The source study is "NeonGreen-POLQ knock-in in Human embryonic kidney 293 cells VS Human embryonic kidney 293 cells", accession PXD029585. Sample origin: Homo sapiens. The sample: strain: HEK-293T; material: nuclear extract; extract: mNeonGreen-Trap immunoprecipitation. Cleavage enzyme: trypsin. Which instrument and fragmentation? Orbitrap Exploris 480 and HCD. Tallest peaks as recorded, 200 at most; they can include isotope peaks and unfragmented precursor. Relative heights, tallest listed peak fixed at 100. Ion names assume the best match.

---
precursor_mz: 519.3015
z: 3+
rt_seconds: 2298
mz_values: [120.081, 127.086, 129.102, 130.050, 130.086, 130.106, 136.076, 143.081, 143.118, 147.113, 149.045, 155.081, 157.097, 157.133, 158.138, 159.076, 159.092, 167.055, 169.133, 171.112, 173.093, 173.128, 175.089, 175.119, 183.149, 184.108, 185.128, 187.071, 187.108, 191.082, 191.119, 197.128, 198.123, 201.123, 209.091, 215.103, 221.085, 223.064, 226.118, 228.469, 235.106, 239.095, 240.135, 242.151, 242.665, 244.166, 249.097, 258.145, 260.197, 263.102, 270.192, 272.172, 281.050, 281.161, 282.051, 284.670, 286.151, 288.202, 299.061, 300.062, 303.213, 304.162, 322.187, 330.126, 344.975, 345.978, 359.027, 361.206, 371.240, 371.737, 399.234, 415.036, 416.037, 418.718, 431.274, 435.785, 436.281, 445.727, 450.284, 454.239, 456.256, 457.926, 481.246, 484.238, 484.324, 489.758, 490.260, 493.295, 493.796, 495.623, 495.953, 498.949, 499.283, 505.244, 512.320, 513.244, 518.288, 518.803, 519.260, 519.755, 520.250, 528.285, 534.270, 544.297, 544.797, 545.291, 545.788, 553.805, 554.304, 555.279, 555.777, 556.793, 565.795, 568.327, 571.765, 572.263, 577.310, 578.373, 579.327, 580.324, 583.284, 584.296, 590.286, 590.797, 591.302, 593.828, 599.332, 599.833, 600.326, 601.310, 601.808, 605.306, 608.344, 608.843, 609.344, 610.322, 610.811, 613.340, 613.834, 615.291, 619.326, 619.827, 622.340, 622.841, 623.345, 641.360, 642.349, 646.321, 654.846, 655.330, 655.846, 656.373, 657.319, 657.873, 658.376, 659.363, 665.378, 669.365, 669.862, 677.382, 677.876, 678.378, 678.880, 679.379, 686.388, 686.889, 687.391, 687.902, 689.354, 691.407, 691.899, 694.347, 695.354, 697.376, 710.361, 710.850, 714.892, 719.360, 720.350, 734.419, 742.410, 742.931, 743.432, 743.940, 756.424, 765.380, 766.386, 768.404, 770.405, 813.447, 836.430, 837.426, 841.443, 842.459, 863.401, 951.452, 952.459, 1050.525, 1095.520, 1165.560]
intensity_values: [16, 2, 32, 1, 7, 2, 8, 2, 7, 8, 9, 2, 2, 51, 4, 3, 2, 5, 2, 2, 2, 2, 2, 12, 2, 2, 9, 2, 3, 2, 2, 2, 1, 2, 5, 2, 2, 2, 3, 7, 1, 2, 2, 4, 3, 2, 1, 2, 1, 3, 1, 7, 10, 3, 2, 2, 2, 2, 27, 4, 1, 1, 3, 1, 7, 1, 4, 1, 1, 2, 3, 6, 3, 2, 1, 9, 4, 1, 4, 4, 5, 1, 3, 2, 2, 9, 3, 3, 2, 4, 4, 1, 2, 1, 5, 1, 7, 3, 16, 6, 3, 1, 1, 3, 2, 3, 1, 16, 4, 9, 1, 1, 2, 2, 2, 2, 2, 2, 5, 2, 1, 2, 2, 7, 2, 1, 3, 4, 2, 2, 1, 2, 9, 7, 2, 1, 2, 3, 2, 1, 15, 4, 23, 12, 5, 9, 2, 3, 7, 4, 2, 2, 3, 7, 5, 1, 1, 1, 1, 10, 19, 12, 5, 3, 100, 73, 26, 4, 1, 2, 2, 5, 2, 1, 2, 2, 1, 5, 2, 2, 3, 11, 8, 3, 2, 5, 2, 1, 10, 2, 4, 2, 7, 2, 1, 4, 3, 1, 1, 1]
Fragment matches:
| m/z | ion |
|---|---|
| 147.113 | y1 |
| 260.197 | y2 |
| 435.785 | y7++ |
| 493.295 | y8++ |
| 608.344 | y10++ |
| 657.873 | y11++ |
| 686.388 | y12++ |
| 457.926 | y12+++ |
| 742.931 | y13++ |
| 495.623 | y13+++ |
| 185.128 | b2 |
| 242.151 | b3 |
| 129.102 | y1-H2O |
| 130.086 | y1-NH3 |
| 599.833 | y10-NH3++ |
| 677.382 | y12-H2O++ |
| 677.876 | y12-NH3++ |
| 734.419 | y13-NH3++ |
| 157.133 | a2 |
| 240.135 | int. GVT-H2O |
| 258.145 | int. GVT |
| 130.106 | y1-H2O isotope |
| 158.138 | a2 isotope |
| 493.796 | y8++ isotope |
| 495.953 | y13+++ isotope |
| 608.843 | y10++ isotope |
| 609.344 | y10++ 2nd isotope |
| 658.376 | y11++ isotope |
| 678.378 | y12-NH3++ isotope |
| 678.880 | y12-NH3++ 2nd isotope |
| 679.379 | y12-NH3++ 3rd isotope |
| 686.889 | y12++ isotope |
| 687.391 | y12++ 2nd isotope |
| 743.432 | y13++ isotope |
| 743.940 | y13++ 2nd isotope |
Candidates:
- ALGVTEDRLRGQLK, 0.99
Chemical formula: C66H118N22O21
Calculated monoisotopic mass: 1554.8842 Da
From protein: Mitochondrial proton/calcium exchanger protein (LETM1, O95202)
Species: Homo sapiens
Probable second peptide in the scan: NKFDVDAADEKFR, 3+, precursor 518.92. Ions: y1 175.119, y2 322.187, y3 450.284, b4 505.244, y4 579.327, y5 694.347, y7 836.430, y8 951.452, y9 1050.525